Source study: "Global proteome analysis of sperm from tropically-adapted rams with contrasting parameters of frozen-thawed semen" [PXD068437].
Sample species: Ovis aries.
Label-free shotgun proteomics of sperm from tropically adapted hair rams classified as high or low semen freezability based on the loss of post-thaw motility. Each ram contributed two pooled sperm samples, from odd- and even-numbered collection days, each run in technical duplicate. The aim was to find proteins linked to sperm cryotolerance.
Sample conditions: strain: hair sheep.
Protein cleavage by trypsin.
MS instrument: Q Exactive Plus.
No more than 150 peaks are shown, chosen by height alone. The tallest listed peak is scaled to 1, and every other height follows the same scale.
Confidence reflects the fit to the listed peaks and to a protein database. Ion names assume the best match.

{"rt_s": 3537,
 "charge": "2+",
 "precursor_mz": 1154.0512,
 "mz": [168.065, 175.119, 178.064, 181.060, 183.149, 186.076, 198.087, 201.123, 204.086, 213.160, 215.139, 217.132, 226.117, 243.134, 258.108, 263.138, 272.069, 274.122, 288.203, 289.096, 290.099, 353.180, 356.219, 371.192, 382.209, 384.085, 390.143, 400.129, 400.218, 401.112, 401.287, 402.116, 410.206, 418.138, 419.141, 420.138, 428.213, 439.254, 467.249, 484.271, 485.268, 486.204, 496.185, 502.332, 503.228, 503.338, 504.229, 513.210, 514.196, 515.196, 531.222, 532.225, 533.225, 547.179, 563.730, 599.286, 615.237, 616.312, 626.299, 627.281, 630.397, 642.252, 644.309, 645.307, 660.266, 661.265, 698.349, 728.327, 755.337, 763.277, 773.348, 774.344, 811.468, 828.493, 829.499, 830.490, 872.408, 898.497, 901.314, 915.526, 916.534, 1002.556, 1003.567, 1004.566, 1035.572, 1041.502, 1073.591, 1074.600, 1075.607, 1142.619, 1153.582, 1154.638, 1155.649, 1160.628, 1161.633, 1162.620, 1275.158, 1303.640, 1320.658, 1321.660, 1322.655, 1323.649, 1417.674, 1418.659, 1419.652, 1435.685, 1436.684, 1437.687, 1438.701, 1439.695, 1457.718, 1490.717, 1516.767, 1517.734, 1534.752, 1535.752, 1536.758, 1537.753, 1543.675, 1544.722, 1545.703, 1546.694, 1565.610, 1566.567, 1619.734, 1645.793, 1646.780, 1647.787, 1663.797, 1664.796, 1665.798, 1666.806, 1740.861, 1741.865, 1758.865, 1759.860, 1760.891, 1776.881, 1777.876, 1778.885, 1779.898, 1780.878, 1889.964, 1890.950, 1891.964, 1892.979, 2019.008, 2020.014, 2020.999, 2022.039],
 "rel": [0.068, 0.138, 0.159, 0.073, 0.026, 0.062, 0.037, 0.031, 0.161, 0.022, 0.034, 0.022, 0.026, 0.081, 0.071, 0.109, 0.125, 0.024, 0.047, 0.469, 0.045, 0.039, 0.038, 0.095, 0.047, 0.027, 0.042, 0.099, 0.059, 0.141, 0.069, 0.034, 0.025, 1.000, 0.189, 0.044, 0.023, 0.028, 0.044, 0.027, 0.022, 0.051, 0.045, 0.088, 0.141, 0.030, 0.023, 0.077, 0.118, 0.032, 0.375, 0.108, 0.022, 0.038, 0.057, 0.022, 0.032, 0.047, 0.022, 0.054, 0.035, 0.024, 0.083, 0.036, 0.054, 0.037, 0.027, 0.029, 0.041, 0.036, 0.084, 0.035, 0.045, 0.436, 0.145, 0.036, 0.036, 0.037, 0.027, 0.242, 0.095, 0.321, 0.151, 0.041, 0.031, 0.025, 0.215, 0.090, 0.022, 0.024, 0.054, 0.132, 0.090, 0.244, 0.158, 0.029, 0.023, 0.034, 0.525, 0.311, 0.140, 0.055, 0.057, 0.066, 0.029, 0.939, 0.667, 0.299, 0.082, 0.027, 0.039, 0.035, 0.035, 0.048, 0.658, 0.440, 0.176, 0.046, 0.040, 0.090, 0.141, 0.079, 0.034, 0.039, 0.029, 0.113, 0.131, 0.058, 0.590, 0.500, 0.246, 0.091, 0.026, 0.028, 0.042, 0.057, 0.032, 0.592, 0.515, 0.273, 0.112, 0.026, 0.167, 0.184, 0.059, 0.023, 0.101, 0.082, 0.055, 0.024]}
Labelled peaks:
y1 175.119
y2 288.203
y3 401.287
y4 502.332
y5 630.397
y7 828.493
y8 915.526
y9 1002.556
y10 1073.591
y11 1160.628
y12 1320.658
y13 1435.685
y14 1534.752
y15 1663.797
y16 1776.881
y17 1889.964
y18 2019.008
b2 289.096
b3 418.138
b4 531.222
b5 644.309
b6 773.348
y7-17 811.468
y8-17 898.497
y11-18 1142.619
y12-17 1303.640
y13-18 1417.674
y13-17 1418.659
y14-17 1517.734
y15-18 1645.793
y15-17 1646.780
y16-18 1758.865
y16-17 1759.860
b2-17 272.069
b3-18 400.129
b3-17 401.112
b4-18 513.210
b4-17 514.196
b5-18 626.299
b5-17 627.281
b6-18 755.337
a3 390.143
a4 503.228
a5 616.312
internal TL 215.139
internal EI 243.134
internal QE 258.108
internal QEI-18 353.180
internal EIL 356.219
internal QEI 371.192
internal PTQT 428.213
b2 iso1 290.099
b3-17 iso1 402.116
b3 iso1 419.141
y4 iso1 503.338
a4 iso1 504.229
b4-17 iso1 515.196
b4 iso1 532.225
b4 iso2 533.225
b5 iso1 645.307
y7 iso1 829.499
y8 iso1 916.534
y9 iso1 1003.567
y9 iso2 1004.566
y10 iso1 1074.600
y10 iso2 1075.607
y11 iso1 1161.633
y12 iso1 1321.660
y12 iso2 1322.655
y12 iso3 1323.649
y13-17 iso1 1419.652
y13 iso1 1436.684
y13 iso2 1437.687
y13 iso3 1438.701
y14 iso1 1535.752
y14 iso2 1536.758
y14 iso3 1537.753
y15-17 iso1 1647.787
y15 iso1 1664.796
y15 iso2 1665.798
y15 iso3 1666.806
y16 iso1 1777.876
y16 iso2 1778.885
y16 iso3 1779.898
y18 iso1 2020.014
Suggested sequence: C(cam)QEILEVDC(cam)SASSPTQTLLR
Estimated confidence: 99%
Modifications: carbamidomethylation on C1 and carbamidomethylation on C9; Molecular formula: C94H159N27O36S2